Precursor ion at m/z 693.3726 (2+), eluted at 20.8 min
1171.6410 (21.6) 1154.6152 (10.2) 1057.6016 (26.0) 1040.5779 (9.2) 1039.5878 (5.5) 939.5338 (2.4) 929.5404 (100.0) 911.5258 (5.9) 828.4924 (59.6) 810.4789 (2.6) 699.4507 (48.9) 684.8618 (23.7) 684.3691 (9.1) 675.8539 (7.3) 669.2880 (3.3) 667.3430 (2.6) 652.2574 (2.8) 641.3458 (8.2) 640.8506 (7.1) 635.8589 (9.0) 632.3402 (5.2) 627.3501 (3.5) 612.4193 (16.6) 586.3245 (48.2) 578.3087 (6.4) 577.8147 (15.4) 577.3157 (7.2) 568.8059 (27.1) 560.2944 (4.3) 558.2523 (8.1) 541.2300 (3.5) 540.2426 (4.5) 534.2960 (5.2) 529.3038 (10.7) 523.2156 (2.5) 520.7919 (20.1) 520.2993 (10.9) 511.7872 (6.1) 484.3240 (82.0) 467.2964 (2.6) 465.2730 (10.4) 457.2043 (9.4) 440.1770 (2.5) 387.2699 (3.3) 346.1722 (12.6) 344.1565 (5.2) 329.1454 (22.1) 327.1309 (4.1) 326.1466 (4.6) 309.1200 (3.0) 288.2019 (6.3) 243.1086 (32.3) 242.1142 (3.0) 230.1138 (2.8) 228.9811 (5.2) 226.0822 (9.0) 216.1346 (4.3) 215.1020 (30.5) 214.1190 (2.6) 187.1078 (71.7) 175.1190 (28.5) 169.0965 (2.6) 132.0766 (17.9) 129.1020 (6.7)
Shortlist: not identified

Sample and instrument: Experimental condition: organism: Metallosphaera javensis and Candidatus Micrarchaeota ARM-1; material: whole cells; treatment: co-culture with symbiont ARM-1. Digested with trypsin. Recorded with HCD fragmentation (instrument: Orbitrap Exploris 480).